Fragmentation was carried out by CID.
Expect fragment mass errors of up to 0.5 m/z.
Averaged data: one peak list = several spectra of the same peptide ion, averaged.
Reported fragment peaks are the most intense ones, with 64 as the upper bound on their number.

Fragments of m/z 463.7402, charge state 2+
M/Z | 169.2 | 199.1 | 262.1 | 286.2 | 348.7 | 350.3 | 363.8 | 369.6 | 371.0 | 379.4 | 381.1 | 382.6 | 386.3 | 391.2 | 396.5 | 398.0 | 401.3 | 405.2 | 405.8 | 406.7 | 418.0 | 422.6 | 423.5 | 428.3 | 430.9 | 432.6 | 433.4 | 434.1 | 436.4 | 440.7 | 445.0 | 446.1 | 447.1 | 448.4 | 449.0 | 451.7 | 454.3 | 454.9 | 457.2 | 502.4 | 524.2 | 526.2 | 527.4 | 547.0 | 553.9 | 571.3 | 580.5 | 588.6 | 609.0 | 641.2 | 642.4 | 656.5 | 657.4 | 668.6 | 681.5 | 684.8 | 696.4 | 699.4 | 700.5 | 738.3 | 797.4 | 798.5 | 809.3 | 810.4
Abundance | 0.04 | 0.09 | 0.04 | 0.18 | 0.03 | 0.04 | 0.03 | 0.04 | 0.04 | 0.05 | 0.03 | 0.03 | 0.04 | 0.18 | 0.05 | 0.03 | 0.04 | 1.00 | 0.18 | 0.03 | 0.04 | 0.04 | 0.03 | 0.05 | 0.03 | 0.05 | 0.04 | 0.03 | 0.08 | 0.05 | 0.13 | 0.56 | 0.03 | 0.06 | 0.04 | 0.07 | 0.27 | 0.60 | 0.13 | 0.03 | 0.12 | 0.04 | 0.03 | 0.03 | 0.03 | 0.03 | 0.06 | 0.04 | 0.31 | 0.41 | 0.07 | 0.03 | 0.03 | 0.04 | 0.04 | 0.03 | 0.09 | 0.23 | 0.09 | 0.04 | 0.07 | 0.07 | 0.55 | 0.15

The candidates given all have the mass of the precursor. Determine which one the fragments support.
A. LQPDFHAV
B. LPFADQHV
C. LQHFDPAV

Which one? C, LQHFDPAV. A count of matched b and y ions gives 7 for A, 3 for B and 10 for C.

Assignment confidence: 0.98
Fragment assignments:
y3	286.2
b7(2+)	405.2
prec-H2O(2+)	454.9
b4	526.2
b5	641.2
b6	738.3
b7	809.3
b7 isotope	810.4